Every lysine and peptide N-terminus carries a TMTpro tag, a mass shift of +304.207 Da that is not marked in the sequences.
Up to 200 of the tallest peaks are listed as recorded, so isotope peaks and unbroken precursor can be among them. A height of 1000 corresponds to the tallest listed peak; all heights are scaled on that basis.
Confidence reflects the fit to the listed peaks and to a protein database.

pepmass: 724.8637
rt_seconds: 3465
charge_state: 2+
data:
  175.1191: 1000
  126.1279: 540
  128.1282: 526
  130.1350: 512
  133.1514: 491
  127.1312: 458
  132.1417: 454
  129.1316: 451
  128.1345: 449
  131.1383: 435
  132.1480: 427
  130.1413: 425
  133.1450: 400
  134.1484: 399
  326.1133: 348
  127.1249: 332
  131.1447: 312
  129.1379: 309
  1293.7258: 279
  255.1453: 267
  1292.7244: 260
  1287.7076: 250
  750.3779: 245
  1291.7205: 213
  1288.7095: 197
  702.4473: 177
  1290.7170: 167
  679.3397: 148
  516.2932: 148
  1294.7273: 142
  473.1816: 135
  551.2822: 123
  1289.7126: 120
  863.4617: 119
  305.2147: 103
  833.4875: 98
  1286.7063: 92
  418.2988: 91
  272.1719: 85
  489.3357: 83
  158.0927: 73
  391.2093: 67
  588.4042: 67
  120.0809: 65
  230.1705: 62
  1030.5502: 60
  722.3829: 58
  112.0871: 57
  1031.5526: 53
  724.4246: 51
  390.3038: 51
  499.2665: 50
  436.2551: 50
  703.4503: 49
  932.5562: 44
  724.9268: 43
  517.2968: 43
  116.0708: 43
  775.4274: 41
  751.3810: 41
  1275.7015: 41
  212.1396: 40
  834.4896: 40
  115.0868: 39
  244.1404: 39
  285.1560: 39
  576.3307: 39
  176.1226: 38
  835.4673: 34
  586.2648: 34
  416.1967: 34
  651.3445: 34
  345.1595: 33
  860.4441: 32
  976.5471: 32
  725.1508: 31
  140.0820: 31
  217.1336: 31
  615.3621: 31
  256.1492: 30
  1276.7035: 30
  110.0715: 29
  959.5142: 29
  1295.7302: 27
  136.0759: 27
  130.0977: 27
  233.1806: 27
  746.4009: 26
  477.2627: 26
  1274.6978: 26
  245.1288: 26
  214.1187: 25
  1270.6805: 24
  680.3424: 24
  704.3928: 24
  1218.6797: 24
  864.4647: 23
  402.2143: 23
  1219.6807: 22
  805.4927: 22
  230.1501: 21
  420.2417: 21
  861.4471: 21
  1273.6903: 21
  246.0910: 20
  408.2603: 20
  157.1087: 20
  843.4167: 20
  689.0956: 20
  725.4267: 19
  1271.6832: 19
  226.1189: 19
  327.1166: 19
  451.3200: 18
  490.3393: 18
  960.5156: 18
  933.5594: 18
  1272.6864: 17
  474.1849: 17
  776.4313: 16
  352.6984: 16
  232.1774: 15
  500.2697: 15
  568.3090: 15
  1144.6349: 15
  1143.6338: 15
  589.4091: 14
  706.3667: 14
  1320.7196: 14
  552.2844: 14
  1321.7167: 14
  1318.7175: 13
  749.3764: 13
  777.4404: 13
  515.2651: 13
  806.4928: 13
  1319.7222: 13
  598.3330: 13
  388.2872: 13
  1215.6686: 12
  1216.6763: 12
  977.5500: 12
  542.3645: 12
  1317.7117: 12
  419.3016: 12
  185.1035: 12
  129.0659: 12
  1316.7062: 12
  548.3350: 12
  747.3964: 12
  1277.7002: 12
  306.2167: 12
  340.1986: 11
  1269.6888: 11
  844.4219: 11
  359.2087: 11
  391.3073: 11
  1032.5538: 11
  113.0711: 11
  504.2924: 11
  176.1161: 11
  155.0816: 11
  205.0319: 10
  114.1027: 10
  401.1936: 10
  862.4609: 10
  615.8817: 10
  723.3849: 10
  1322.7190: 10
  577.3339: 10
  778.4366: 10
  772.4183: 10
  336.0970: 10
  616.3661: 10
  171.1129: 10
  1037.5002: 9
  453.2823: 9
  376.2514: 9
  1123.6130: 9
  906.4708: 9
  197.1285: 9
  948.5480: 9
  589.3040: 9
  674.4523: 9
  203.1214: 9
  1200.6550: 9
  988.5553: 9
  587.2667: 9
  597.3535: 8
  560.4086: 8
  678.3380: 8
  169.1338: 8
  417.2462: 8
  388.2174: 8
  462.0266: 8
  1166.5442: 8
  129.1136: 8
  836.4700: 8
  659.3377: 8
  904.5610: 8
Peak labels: 175.1191 y(1) +R, 326.1133 y(2) +C[Trioxidation], 473.1816 y(3) +F, 586.2648 y(4) +I, 436.2551 b(1) +M, 551.2822 b(2) +D, 679.3397 b(3) +Q, 750.3779 b(4) +A, 863.4617 b(5) +I, 976.5471 b(6) +I, 1123.6130 b(7) +F, 157.1087 y(1)-H2O, 158.0927 y(1)-NH3, 959.5142 b(6)-NH3, 408.2603 a(1), 651.3445 a(3), 722.3829 a(4), 835.4673 a(5), 948.5480 a(6), 112.0871 immonium R-NH3, 120.0809 immonium F, 129.1136 immonium R, 305.2147 tag ion, 126.1279 reporter, 127.1249 reporter, 127.1312 reporter, 128.1282 reporter, 128.1345 reporter, 129.1316 reporter, 129.1379 reporter, 130.1350 reporter, 130.1413 reporter, 131.1383 reporter, 131.1447 reporter, 132.1417 reporter, 132.1480 reporter, 133.1450 reporter, 133.1514 reporter, 134.1484 reporter, 176.1226 y(1)+i, 306.2167 tag ion+i, 327.1166 y(2)+i, 474.1849 y(3)+i, 552.2844 b(2)+i, 587.2667 y(4)+i, 680.3424 b(3)+i, 723.3849 a(4)+i, 751.3810 b(4)+i, 836.4700 a(5)+i, 864.4647 b(5)+i, 960.5156 b(6)-NH3+i, 977.5500 b(6)+i
Sequence: MDQAIIFC[Trioxidation]R, probability 90%
Elemental formula: C55[13C]7H102N14[15N]2O19S2 | Mass error: +0.3 ppm | Protein: ATP-dependent RNA helicase DDX1 (DDX1, Q92499) | Protein positions: 506-514 | Neutral mass: 1447.713 Da | Stretches of unproven order: none

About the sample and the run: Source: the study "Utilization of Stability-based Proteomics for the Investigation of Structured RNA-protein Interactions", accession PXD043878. The sample under study is from Homo sapiens. Conditions of this sample: strain: LNCaP; material: nuclear lysate. Digest: trypsin. Data were collected with HCD fragmentation on Orbitrap Exploris 480.